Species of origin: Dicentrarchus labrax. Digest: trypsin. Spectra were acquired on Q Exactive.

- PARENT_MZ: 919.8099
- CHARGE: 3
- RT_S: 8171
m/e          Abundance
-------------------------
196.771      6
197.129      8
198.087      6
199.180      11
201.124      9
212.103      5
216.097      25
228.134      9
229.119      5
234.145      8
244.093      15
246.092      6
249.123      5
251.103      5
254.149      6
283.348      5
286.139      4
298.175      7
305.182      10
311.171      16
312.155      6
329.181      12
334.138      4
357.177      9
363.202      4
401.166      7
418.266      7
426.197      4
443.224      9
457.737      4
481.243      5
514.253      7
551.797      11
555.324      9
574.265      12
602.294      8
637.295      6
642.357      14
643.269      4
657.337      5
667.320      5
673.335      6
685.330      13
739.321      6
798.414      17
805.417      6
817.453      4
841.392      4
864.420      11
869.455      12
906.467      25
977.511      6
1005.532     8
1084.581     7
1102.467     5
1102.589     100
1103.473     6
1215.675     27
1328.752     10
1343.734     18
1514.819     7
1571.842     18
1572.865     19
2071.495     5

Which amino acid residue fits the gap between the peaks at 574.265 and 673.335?
Subtraction gives 99.070, which matches the residue mass of valine (V) (99.068).

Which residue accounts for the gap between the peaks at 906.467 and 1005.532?
The distance between the peaks is 99.065, which fits the residue mass of valine (V), 99.068.

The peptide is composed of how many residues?
26 residues.

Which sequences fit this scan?
1. NTLNMVDDLGLGGEILPVTYSHIASK (99%)

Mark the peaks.
  197.129 int(PV)
  198.087 b2-H2O
  201.124 y4-NH3++
  216.097 b2
  228.134 int(LN)
  229.119 int(DL)
  234.145 y2
  244.093 int(GGE)
  246.092 int(NM)
  251.103 int(YS)
  286.139 int(DLG)
  298.175 int(PVT)
  305.182 y3
  311.171 b3-H2O
  312.155 b3-NH3
  329.181 b3
  357.177 int(LGGE)
  401.166 int(DDLG)
  418.266 y4
  426.197 b4-NH3
  443.224 b4
  551.797 y10++
  555.324 y5
  574.265 b5
  642.357 y6
  673.335 b6
  685.330 int(PVTYSH)
  805.417 y7
  906.467 y8
  1005.532 y9
  1084.581 y10-H2O
  1102.589 y10
  1215.675 y11
  1328.752 y12
  1514.819 y14
  1571.842 y15

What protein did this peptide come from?
Protoporphyrinogen oxidase (ppox, A0A8P4FZH9), residues 69 to 94.

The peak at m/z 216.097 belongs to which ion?
At m/z 216.097: b2, corresponding to the first 2 residues (NT), charge 1+.

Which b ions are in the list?
b2, b3, b4, b5 and b6.